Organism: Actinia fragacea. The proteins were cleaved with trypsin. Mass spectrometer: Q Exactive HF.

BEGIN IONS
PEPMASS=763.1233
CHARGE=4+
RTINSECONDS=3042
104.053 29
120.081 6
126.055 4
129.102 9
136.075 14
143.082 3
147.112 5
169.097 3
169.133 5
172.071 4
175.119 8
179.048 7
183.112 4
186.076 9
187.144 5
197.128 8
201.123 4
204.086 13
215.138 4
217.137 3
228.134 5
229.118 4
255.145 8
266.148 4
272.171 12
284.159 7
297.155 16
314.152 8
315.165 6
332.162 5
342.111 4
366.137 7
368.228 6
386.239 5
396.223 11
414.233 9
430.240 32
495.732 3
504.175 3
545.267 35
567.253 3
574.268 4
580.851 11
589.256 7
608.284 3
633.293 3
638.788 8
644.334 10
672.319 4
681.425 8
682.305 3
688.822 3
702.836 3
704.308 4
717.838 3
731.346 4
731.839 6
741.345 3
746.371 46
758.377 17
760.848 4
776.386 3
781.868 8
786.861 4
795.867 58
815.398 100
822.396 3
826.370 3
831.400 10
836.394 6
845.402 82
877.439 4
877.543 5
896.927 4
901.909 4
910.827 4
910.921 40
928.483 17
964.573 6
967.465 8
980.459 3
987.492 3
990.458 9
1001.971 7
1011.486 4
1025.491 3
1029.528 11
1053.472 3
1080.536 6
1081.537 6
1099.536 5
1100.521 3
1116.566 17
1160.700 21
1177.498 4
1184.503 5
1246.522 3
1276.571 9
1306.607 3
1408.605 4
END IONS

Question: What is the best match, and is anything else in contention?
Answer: AGVSVPHTTHC(cam)LGSGEVMISTLGNVDGTPR
Probability correct: 99%

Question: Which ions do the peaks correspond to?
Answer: 815.40 = y8, 845.40 = b17 2+, 795.87 = b16 2+, 910.92 = b18 2+, 545.27 = y5, 430.24 = y4, 104.05 = immonium M, 1116.57 = y11, 928.48 = y9, 758.38 = y7, 297.16 = b4-H2O, 272.17 = y2, 1029.53 = y10, 396.22 = b5-H2O, 644.33 = y6, 414.23 = b5, 967.47 = b19 2+, 314.15 = internal MIS-H2O, 197.13 = internal VP, 255.15 = y2-NH3, 175.12 = y1, 284.16 = internal SVP, 1001.97 = b20-H2O 2+, 836.39 = b17-H2O 2+, 315.17 = b4, 332.16 = internal MIS, 386.24 = a5, 1099.54 = y11-NH3, 187.14 = internal TL-CO, 169.13 = internal VP-CO, 228.13 = b3, 786.86 = b16-H2O 2+, 215.14 = internal TL, 201.12 = internal IS, 901.91 = b18-H2O 2+, 172.07 = internal GN, 229.12 = internal EV, 731.35 = b15 2+, 574.27 = b11 2+, 266.15 = internal SVP-H2O, 183.11 = internal IS-H2O, 702.84 = b14 2+, 1100.52 = y21 2+, 987.49 = b10, 741.35 = y7-NH3

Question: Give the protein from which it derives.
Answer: Methanethiol oxidase (LOC116301526, A0A6P8IIG1, Actinia tenebrosa), residues 139 to 168.

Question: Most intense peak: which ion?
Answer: m/z: 815.398 | Ion: y8 | Description: the last 8 residues (GNVDGTPR), charge 1+